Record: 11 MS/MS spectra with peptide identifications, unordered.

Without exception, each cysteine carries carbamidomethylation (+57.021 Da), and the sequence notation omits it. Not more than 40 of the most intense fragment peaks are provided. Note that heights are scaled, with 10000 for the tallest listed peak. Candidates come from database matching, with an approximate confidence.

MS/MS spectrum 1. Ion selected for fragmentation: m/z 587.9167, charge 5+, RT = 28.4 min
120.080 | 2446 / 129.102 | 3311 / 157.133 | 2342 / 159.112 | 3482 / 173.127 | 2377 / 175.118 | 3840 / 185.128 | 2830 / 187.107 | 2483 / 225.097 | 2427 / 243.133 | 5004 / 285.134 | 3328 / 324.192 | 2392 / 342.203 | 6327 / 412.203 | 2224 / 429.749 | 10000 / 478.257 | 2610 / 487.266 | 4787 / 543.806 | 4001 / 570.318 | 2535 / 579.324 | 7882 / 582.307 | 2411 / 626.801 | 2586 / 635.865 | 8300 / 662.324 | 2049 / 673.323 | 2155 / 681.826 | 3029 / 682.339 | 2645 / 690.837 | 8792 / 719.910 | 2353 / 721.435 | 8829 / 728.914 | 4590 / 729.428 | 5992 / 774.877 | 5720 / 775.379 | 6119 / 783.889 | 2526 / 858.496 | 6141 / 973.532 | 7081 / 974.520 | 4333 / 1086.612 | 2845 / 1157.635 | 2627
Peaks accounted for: y1 +R 175.118, y6 721.435, y7 +H 858.496, y7(2+) 429.749, y8 +D 973.532, y8(2+) 487.266, y9 +L 1086.612, y9(2+) 543.806, y10 +A 1157.635, y10(2+) 579.324, y11(2+) +I 635.865, y13(2+) +SV 728.914, b2 +HF 285.134, b12(2+) 626.801, b13(2+) +A 662.324, b14(2+) +G 690.837, b16(2+) +VS 783.889, y5-NH3(2+) 324.192, y8-H2O(2+) 478.257, y10-H2O(2+) 570.318, y13-H2O(2+) 719.910, b14-H2O(2+) 681.826, b16-H2O(2+) 774.877, b16-NH3(2+) 775.379, internal-IA-CO 157.133, internal-VS-CO 159.112, internal-IA 185.128, internal-VS 187.107, Imm-F 120.080
Candidate peptides:
1. HFNTGPKPNSTAAGVSVIALDHGFTIKR (very likely, 90%)
Molecular formula: C131H207N39O38 | Matched intensity: 77% | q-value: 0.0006

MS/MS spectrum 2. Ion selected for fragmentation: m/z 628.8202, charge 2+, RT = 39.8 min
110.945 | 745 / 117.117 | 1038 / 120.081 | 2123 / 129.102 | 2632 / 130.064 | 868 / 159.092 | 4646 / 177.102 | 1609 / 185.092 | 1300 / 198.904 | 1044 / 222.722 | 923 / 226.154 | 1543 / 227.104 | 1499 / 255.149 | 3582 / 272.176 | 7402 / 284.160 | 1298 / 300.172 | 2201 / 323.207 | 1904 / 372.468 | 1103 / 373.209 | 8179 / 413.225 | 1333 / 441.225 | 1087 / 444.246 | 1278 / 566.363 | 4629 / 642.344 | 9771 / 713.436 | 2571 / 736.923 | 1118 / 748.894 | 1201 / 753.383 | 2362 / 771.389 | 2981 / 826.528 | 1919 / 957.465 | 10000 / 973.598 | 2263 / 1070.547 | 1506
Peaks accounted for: y3 +PEK 373.209, y4 +A 444.246, y6 +PT 642.344, y7 +E 771.389, y8 +W 957.465, y9 +L 1070.547, b2 +WL 300.172, y1-H2O 129.102, y7-H2O 753.383, a2 272.176, internal-EP 227.104, Imm-W 159.092
Candidate peptides:
1. WLWEPTAPEK (near certain, 99%)
Molecular formula: C61H85N13O16 | Matched intensity: 61% | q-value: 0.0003

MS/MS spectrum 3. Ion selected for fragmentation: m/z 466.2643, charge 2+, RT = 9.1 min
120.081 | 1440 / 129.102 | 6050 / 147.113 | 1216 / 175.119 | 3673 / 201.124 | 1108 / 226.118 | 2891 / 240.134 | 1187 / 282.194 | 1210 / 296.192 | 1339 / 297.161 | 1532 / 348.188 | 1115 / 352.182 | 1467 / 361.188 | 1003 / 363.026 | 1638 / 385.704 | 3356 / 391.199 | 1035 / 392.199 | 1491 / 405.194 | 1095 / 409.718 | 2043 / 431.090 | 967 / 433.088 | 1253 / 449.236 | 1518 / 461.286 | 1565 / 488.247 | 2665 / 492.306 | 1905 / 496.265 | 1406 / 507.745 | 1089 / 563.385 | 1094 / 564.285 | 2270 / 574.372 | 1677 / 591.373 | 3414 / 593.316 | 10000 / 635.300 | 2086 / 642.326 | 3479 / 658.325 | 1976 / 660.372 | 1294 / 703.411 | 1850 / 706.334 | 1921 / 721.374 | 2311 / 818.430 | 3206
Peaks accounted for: y1 +R 175.119, y4 +SAK 461.286, y5 +L 574.372, y6 +E 703.411, y7 +D 818.430, y7(2+) 409.718, a2 201.124
Candidate peptides:
1. LDELSAKR (near certain, 98%)
Molecular formula: C39H70N12O14 | Matched intensity: 18% | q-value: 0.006

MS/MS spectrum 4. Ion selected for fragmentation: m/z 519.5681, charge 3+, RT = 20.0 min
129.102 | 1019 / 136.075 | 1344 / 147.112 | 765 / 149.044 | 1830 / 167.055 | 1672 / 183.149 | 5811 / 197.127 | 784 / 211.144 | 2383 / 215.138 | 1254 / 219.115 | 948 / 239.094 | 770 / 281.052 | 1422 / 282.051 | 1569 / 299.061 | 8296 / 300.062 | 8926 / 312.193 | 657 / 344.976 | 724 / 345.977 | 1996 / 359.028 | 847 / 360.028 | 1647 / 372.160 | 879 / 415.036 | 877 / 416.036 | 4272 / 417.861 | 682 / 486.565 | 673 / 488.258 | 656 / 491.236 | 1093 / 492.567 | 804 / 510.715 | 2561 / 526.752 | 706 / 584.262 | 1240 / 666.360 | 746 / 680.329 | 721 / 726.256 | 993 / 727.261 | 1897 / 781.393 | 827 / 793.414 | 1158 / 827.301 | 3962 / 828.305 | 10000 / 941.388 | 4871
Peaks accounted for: y5 666.360, y6 +D 781.393, y8(2+) +AE 491.236, y9(2+) +A 526.752, y10(2+) +D 584.262, b3-H2O 372.160, a2 215.138, Imm-Y 136.075
Candidate peptides:
1. EIM(ox)DAAEDYAKER (very likely, 90%)
Molecular formula: C64H101N17O26S | Matched intensity: 10% | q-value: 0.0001

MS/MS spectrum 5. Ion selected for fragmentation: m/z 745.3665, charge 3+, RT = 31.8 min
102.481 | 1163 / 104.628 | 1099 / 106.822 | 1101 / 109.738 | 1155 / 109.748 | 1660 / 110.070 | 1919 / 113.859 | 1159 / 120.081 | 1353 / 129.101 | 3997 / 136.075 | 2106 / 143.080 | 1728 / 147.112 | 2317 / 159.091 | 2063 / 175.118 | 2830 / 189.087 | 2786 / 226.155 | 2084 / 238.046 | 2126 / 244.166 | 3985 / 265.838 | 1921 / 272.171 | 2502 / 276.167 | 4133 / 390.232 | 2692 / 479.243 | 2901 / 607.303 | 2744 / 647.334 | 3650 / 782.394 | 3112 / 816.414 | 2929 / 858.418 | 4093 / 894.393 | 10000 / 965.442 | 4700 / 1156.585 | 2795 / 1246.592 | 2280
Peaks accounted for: y1 +K 147.112, y4 +GSV 390.232, y7 +AAD 647.334, y9 +SC 894.393, y10 +A 965.442, y16(2+) 816.414, b2 +ST 189.087, b11 1156.585, y1-H2O 129.101
Candidate peptides:
1. STVSLDPKDVNLASCAADGSVK (very likely, 90%)
Molecular formula: C92H156N26O36S | Matched intensity: 41% | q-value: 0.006

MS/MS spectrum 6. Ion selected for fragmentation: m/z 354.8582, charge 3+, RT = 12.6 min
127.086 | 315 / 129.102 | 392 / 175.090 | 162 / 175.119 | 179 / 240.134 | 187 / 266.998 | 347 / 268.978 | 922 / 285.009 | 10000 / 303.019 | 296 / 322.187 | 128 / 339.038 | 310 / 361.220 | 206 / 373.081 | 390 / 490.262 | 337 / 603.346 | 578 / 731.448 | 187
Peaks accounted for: y1 +R 175.119, y3 +SV 361.220, y4 +E 490.262, y5 +L 603.346, y6 +K 731.448, a2 175.090
Candidate peptides:
1. AMEKLESVR (very likely, 90%)
Molecular formula: C44H79N13O15S | Matched intensity: 11% | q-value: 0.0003

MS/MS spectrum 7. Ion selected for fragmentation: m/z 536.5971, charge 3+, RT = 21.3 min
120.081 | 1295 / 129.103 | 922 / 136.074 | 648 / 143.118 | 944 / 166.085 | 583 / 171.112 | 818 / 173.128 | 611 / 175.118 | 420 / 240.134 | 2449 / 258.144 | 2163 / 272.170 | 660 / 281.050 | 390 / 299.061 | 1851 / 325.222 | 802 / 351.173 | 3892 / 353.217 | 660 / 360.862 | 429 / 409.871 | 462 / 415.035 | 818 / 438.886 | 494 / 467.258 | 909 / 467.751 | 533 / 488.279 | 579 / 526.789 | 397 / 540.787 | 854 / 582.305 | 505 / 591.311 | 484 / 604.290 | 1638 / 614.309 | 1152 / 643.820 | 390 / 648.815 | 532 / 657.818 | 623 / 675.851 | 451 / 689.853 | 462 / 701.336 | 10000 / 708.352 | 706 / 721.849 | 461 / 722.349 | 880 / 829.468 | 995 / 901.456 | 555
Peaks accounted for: y1 +F 166.085, b8(2+) 467.258, b9(2+) +F 540.787, b10(2+) +M(ox) 614.309, b11(2+) +S 657.818, b12(2+) +Q 721.849, b11-H2O(2+) 648.815, Imm-F 120.081
Candidate peptides:
1. RLDSARPHFM(ox)SQF (very likely, 90%)
Molecular formula: C70H106N22O20S | Matched intensity: 14% | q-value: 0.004

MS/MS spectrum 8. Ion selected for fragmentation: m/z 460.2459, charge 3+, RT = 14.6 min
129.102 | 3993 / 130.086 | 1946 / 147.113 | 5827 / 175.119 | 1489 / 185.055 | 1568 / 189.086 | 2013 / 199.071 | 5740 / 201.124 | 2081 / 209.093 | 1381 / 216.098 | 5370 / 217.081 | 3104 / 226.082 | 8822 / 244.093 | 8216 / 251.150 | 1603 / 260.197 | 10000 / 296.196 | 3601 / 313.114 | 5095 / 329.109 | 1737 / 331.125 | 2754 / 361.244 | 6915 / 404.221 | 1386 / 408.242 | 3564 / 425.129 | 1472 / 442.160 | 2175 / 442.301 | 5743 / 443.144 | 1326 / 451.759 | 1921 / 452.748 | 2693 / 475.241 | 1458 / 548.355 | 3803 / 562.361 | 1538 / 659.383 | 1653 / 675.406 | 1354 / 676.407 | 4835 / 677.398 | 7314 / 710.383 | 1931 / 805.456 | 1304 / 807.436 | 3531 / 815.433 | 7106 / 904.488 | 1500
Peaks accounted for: y1 +R 175.119, y6 710.383, y7 +P 807.436, y7(2+) 404.221, y8 +P 904.488, y8(2+) 452.748, b2 +HL 251.150, b4 +SH 475.241
Candidate peptides:
1. HLSHPPSFTTVR (very likely, 90%)
Molecular formula: C62H95N19O17 | Matched intensity: 11% | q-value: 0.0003

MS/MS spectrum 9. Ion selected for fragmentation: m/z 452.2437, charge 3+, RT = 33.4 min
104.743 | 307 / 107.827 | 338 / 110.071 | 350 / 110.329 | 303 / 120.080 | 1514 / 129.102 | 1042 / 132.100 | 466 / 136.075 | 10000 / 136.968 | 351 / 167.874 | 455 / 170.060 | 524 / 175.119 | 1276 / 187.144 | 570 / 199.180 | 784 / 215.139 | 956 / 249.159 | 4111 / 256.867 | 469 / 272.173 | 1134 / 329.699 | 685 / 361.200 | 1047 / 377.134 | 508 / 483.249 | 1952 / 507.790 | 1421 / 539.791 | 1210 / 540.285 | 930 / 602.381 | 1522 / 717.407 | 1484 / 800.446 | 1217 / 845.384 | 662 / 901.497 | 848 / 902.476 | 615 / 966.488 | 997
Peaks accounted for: y1 +R 175.119, y2 +W 361.200, y4 +KL 602.381, y5 +D 717.407, y7(2+) +TM(ox) 483.249, y8(2+) +L 539.791, y6-CH4SO 800.446, y7-CH4SO 901.497, y8-CH4SO(2+) 507.790, a2 249.159, internal-LT-CO 187.144, internal-LT 215.139, Imm-Y 136.075
Candidate peptides:
1. YLLTM(ox)DKLWR (near certain, 99%)
Molecular formula: C63H99N15O16S | Matched intensity: 69% | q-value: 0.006

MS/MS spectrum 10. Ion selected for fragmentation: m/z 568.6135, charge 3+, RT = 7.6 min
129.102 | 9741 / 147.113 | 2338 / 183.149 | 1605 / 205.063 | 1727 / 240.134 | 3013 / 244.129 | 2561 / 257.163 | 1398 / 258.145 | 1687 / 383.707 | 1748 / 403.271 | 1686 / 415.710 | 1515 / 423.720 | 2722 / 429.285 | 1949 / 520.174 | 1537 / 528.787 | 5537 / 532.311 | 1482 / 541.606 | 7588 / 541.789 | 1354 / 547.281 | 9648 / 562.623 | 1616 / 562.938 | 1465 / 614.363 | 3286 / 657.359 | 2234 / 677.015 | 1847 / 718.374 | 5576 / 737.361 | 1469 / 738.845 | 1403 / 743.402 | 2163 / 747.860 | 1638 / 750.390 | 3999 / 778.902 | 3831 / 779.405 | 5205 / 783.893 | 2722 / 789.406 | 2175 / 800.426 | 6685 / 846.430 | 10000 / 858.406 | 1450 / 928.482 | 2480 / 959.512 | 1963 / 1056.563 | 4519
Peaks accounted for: y1 +K 147.113, y3 +KQ 403.271, y4 +E 532.311, y6 +GE 718.374, y7 +A 789.406, y8 +G 846.430, y8(2+) 423.720, y9 +I 959.512, y10 +P 1056.563, y10(2+) 528.787, y12(2+) +EK 657.359, y14(2+) +GE 750.390, y15(2+) +G 778.902, b2 +M(ox)G 205.063, b5 +GEE 520.174, b8 +KPI 858.406, y1-H2O 129.102, y2-H2O 257.163, y2-NH3 258.145, prec-CH4SO(3+) 547.281, prec-NH3(3+) 562.938, y15(2+) 13C 779.405
Candidate peptides:
1. M(ox)GGEEKPIGAGEEKQK (near certain, 99%)
Molecular formula: C70H118N20O27S | Matched intensity: 64% | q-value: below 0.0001

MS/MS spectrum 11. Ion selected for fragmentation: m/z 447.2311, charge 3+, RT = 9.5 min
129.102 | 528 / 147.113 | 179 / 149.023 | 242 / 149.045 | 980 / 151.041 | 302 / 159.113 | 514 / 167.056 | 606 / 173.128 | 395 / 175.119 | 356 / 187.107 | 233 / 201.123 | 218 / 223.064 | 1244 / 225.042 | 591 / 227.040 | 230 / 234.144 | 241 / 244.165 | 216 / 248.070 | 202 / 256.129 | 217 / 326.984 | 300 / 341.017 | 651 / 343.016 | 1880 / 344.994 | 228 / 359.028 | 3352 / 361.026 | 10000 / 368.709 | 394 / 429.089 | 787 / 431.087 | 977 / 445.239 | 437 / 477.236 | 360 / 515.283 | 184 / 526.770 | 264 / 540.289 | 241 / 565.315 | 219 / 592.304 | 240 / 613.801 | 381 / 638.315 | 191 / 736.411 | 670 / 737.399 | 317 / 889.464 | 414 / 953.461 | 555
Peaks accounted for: y1 +K 147.113, y2 +S 234.144, y5 +M(ox)KE 638.315, y8 +SEV 953.461, y8(2+) 477.236, y9(2+) +V 526.770, y11(2+) +SS 613.801, b2 +IS 201.123, y1-H2O 129.102, y8-CH4SO 889.464, a2 173.128
Candidate peptides:
1. ISSVSEVM(ox)KESK (very likely, 90%)
Molecular formula: C55H98N14O22S | Matched intensity: 12% | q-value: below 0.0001

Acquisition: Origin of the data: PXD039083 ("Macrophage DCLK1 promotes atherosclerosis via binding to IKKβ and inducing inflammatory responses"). Species: Homo sapiens. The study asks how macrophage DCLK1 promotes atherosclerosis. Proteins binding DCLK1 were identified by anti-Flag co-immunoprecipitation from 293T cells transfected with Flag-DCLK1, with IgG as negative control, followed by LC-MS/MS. The peptides come from proteins digested with trypsin. Fragmentation by HCD; spectra measured on Q Exactive Plus.